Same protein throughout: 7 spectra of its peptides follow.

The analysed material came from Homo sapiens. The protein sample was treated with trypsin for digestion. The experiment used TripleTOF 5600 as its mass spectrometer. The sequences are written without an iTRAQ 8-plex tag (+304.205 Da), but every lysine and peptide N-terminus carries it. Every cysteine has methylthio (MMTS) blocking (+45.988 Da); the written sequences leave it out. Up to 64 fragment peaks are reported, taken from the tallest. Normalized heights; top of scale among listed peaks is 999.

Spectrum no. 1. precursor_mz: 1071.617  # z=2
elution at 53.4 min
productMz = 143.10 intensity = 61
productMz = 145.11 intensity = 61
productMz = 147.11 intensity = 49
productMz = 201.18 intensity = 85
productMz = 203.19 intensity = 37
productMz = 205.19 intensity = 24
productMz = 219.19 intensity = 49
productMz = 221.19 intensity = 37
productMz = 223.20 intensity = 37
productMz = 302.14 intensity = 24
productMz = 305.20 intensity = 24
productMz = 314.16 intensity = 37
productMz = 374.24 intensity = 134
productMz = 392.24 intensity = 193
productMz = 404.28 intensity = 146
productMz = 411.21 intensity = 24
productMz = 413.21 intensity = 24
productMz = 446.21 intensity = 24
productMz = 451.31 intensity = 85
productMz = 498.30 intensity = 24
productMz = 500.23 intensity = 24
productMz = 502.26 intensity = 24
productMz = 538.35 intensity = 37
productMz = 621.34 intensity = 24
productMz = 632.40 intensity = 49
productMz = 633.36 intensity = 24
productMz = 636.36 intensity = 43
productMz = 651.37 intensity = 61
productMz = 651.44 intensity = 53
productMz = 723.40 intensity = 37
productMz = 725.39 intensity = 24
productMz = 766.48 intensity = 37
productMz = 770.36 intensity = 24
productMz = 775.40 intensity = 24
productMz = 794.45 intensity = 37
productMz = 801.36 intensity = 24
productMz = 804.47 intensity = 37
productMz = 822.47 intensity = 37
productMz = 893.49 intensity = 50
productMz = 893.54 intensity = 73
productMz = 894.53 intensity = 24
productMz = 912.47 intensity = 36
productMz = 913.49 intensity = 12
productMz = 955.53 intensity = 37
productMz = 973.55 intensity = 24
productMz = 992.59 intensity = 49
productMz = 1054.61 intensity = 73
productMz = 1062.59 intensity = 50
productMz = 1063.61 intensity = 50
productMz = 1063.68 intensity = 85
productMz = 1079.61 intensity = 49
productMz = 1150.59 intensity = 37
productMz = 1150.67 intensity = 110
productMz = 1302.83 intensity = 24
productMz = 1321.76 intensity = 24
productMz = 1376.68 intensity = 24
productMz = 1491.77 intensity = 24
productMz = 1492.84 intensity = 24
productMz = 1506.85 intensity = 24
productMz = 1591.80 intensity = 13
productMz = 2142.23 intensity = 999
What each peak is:
- 451.31: y1 +K
- 538.35: y2 +S
- 651.44: y3 +L
- 766.48: y4 +D
- 1063.61: y7 +PSL
- 1150.67: y8 +S
- 1506.85: y12
- 392.24: b1 +S
- 636.36: b3 +PF
- 723.40: b4 +S
- 822.47: b5 +V
- 893.49: b6 +A
- 1079.61: b8 +VS
- 804.47: b5-H2O
- 2142.23: precursor
- 413.21: internal PSLD
Possible sequences:
  SPFSVAVSPSLDLSK	99%

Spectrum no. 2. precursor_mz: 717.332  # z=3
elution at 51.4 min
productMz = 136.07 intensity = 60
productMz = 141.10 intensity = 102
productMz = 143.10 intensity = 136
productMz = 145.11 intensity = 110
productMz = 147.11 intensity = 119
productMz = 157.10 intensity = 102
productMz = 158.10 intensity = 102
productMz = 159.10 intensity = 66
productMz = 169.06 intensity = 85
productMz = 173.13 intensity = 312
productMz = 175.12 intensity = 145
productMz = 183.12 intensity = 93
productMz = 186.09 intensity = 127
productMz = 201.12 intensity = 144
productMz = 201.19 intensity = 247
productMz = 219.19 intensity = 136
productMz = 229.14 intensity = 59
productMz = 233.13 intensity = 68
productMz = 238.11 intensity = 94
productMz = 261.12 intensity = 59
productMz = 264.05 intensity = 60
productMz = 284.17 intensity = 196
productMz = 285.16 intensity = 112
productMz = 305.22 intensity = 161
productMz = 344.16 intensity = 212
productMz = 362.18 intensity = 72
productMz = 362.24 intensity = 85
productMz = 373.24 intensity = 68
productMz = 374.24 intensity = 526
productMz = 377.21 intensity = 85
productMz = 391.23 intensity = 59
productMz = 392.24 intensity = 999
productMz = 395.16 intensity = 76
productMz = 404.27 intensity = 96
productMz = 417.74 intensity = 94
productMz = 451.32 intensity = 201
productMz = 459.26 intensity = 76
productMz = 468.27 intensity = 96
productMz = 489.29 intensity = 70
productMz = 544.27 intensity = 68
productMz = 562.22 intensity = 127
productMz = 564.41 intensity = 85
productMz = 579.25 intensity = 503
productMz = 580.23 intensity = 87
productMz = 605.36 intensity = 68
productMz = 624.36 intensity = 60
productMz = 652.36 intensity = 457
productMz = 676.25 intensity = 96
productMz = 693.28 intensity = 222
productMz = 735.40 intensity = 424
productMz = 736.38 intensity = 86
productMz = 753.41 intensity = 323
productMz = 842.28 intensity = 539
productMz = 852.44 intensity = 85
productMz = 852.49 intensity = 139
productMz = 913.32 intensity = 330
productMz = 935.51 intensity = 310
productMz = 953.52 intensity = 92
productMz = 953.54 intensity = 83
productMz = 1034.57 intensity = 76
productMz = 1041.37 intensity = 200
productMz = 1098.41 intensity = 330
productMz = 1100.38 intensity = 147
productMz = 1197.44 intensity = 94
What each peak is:
- 175.12: y1 +R
- 395.16: y3 +AC
- 579.25: y5 +PS
- 693.28: y6 +N
- 842.28: y7 +C
- 913.32: y8 +A
- 1041.37: y9 +Q
- 1098.41: y10 +G
- 1197.44: y11 +V
- 392.24: b1 +S
- 489.29: b2 +P
- 652.36: b3 +Y
- 753.41: b4 +T
- 852.49: b5 +V
- 953.52: b6 +T
- 562.22: y5-NH3
- 676.25: y6-NH3
- 735.40: b4-H2O
- 935.51: b6-H2O
- 1034.57: b7-H2O
- 624.36: a3
- 157.10: internal VG
- 186.09: internal GQ
- 201.12: internal TV
- 233.13: internal PY-CO
- 261.12: internal PY
- 136.07: imm(Y)
Possible sequences:
  SPYTVTVGQACNPSACR	99%

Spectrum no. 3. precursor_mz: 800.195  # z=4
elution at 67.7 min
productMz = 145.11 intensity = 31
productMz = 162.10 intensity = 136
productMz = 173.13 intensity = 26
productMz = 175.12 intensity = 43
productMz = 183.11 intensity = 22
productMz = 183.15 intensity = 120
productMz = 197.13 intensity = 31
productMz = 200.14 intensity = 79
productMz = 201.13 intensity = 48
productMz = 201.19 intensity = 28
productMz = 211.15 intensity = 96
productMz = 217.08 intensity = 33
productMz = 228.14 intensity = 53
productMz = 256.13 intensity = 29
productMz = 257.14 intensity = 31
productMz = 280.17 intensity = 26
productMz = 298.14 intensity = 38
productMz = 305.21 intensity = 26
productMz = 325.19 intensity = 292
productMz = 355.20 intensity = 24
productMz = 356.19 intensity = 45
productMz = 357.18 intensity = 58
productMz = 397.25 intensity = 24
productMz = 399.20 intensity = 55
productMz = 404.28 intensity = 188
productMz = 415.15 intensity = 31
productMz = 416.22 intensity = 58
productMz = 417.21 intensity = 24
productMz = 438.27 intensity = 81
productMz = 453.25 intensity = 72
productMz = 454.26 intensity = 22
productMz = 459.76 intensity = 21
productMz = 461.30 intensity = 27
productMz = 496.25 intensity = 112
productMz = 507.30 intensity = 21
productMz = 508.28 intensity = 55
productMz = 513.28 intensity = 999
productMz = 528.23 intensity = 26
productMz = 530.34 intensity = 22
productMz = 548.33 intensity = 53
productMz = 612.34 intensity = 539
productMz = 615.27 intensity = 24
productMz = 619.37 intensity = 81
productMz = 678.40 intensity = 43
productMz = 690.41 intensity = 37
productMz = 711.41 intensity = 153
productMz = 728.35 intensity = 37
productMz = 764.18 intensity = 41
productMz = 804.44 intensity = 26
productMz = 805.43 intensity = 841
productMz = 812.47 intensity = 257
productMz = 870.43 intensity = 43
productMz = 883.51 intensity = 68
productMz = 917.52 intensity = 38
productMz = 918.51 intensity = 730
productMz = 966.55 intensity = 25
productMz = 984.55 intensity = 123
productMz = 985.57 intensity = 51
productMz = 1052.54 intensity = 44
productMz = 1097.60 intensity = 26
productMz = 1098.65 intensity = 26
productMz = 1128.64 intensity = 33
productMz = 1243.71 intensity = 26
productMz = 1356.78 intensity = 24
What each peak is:
- 175.12: y1 +R
- 416.22: y4 +PSG
- 513.28: y5 +P
- 257.14: y5^2+
- 612.34: y6 +V
- 711.41: y7 +V
- 812.47: y8 +T
- 883.51: y9 +A
- 984.55: y10 +T
- 404.28: b1 +V
- 461.30: b2 +G
- 548.33: b3 +S
- 619.37: b4 +A
- 690.41: b5 +A
- 805.43: b6 +D
- 918.51: b7 +I
- 1128.64: b9 +PI
- 399.20: y4-NH3
- 496.25: y5-NH3
- 966.55: y10-H2O
- 183.15: internal IP-CO
- 197.13: internal VP
- 200.14: internal IN-CO
- 211.15: internal IP
- 217.08: internal SE
- 228.14: internal IN
- 325.19: internal PIN
- 438.27: internal IPIN
- 305.21: whole tag
Possible sequences:
  VGSAADIPINISETDLSLLTATVVPPSGR	99%

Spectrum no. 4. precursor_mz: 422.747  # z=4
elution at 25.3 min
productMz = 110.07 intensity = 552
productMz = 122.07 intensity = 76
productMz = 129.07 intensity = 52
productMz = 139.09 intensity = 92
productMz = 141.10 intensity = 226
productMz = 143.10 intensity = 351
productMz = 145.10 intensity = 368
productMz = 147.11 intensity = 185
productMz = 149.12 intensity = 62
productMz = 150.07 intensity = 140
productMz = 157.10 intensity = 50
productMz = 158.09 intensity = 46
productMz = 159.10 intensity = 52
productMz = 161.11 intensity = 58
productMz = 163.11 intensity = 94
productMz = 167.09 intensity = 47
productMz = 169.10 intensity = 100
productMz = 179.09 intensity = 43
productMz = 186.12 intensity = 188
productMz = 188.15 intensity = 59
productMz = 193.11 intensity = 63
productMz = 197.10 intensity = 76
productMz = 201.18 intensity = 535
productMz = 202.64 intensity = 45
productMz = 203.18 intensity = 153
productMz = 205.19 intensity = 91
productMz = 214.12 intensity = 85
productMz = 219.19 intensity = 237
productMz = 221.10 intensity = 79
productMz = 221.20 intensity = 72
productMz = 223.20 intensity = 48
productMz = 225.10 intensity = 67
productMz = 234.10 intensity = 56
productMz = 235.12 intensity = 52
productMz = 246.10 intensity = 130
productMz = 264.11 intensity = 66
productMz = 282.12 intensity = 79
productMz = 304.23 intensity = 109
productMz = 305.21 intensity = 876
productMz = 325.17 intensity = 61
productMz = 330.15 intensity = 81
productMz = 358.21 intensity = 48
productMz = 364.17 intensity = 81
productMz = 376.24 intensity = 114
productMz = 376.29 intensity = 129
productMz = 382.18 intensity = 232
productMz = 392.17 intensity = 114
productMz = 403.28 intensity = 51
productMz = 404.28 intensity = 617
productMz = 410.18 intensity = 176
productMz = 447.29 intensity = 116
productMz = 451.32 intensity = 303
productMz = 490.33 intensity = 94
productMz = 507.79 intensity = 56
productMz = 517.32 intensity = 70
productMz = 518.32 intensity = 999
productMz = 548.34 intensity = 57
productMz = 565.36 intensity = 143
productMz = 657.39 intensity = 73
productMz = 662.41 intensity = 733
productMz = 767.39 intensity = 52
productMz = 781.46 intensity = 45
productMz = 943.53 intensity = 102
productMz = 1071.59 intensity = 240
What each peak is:
- 451.32: y1 +K
- 565.36: y2 +N
- 662.41: y3 +P
- 943.53: y6 +GSH
- 507.79: y7^2+ +A
- 1071.59: y8 +G
- 404.28: b1 +V
- 518.32: b2 +N
- 548.34: y2-NH3
- 781.46: y4-H2O
- 657.39: b4-NH3
- 376.29: a1
- 490.33: a2
- 264.11: internal GSH-H2O
- 282.12: internal GSH
- 110.07: imm(H)
- 305.21: whole tag
Possible sequences:
  VNVGAGSHPNK	99%

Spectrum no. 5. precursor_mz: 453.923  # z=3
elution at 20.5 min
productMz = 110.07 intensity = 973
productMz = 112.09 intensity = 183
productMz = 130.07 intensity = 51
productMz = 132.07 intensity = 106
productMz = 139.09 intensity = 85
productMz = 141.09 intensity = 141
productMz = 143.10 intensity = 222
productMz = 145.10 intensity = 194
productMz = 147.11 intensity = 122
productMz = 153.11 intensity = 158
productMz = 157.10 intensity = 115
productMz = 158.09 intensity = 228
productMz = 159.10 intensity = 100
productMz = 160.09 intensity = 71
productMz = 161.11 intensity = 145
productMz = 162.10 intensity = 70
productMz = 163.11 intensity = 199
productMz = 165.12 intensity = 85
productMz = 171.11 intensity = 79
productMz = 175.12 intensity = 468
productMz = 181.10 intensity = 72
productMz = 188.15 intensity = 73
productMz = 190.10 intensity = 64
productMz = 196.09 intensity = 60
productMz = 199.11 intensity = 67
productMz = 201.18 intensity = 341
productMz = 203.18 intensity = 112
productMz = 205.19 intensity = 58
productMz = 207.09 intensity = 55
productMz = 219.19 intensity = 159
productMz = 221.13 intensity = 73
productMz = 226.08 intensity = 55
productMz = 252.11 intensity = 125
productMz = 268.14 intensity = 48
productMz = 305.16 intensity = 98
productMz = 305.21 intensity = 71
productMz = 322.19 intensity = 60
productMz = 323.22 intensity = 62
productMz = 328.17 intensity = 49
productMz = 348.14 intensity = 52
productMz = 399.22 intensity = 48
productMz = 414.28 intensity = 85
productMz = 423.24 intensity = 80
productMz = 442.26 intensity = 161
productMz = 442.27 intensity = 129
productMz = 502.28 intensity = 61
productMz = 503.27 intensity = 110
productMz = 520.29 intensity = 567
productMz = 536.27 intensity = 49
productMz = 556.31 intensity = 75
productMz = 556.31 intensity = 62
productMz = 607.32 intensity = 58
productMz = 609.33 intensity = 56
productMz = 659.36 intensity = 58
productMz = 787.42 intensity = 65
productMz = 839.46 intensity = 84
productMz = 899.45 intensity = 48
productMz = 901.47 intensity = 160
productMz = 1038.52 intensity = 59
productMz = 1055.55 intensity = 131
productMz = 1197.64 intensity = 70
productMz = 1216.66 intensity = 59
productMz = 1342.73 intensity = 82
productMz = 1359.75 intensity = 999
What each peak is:
- 175.12: y1 +R
- 322.19: y2 +F
- 423.24: y3 +T
- 520.29: y4 +P
- 442.27: b1 +H
- 556.31: b2 +N
- 305.16: y2-NH3
- 502.28: y4-H2O
- 503.27: y4-NH3
- 659.36: y5-NH3
- 787.42: y6-NH3
- 901.47: y7-NH3
- 414.28: a1
- 1359.75: precursor
- 110.07: imm(H)
- 112.09: imm(R-NH3)
- 305.21: whole tag
Possible sequences:
  HNQRPTFR	99%

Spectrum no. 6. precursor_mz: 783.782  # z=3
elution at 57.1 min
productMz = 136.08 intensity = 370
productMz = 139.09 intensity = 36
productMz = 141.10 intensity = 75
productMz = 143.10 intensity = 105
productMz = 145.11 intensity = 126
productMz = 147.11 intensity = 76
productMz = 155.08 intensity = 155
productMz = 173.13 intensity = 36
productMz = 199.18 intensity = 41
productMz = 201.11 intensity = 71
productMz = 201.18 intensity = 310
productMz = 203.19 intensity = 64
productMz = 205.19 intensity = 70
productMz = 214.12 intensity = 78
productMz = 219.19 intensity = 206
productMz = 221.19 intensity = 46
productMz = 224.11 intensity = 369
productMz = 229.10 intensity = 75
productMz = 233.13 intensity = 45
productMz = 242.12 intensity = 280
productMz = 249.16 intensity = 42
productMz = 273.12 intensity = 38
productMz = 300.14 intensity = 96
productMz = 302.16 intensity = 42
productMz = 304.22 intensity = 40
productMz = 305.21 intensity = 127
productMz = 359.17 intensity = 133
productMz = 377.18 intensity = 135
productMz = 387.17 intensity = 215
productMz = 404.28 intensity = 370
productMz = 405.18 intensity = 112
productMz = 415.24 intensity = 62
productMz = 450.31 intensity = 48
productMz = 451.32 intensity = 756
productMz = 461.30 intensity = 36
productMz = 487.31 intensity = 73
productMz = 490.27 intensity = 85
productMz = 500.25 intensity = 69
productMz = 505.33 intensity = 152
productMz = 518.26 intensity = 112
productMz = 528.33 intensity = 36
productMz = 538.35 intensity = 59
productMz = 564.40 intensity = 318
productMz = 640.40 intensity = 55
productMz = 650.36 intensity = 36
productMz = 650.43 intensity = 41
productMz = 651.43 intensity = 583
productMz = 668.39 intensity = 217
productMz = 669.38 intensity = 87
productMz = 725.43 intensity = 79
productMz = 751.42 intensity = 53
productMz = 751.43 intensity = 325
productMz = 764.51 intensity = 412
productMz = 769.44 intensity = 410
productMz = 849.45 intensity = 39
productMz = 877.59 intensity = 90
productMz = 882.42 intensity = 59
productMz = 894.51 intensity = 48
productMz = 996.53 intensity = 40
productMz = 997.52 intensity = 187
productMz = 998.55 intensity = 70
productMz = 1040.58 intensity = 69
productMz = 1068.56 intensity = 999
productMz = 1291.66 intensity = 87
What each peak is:
- 451.32: y1 +K
- 564.40: y2 +I
- 651.43: y3 +S
- 764.51: y4 +I
- 877.59: y5 +L
- 404.28: b1 +V
- 505.33: b2 +T
- 668.39: b3 +Y
- 769.44: b4 +T
- 997.52: b6 +PM
- 1068.56: b7 +A
- 487.31: b2-H2O
- 751.43: b4-H2O
- 1291.66: b10-H2O
- 640.40: a3
- 1040.58: a7
- 229.10: internal PM
- 405.18: internal PGSY
- 518.26: internal PGSYL
- 136.08: imm(Y)
- 305.21: whole tag
Possible sequences:
  VTYTPMAPGSYLISIK	99%

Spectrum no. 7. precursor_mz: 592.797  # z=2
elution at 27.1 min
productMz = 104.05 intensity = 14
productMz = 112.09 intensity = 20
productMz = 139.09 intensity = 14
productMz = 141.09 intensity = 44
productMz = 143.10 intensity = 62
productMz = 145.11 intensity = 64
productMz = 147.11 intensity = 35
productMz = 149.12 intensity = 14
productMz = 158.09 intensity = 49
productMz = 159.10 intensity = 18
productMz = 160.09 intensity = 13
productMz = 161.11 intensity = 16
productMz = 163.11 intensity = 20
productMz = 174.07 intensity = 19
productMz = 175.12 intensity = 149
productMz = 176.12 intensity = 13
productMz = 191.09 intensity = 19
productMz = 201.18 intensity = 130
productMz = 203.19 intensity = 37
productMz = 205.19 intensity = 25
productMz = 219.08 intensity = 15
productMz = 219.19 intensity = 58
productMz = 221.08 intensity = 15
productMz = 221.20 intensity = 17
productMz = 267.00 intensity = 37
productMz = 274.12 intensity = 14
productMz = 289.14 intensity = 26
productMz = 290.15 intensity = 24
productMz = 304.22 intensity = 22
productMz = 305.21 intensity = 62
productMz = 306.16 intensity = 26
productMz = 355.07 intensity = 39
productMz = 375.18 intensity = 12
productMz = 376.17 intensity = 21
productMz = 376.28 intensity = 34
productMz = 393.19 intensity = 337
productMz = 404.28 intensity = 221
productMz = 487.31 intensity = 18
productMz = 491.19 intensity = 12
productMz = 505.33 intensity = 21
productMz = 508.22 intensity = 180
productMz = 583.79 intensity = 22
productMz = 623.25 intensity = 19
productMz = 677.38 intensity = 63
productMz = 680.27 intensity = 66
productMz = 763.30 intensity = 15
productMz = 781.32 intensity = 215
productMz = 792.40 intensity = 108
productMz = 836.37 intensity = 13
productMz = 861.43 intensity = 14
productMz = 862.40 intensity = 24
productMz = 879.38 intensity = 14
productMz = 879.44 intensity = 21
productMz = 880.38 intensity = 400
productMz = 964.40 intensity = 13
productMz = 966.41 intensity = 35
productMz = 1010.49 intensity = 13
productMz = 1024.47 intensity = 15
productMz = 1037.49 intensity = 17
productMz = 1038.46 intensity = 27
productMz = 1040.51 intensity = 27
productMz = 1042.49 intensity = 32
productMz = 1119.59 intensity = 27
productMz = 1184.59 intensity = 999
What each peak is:
- 175.12: y1 +R
- 306.16: y2 +M
- 393.19: y3 +S
- 508.22: y4 +D
- 623.25: y5 +D
- 680.27: y6 +G
- 781.32: y7 +T
- 404.28: b1 +V
- 505.33: b2 +T
- 677.38: b4 +GD
- 792.40: b5 +D
- 879.44: b6 +S
- 1010.49: b7 +M
- 158.09: y1-NH3
- 289.14: y2-NH3
- 375.18: y3-H2O
- 376.17: y3-NH3
- 491.19: y4-NH3
- 763.30: y7-H2O
- 487.31: b2-H2O
- 861.43: b6-H2O
- 376.28: a1
- 583.79: precursor-H2O^2+
- 1184.59: precursor
- 191.09: internal SM-CO
- 219.08: internal SM
- 104.05: imm(M)
- 112.09: imm(R-NH3)
Possible sequences:
  VTGDDSMR	99%

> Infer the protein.
Filamin-A (FLNA, P21333).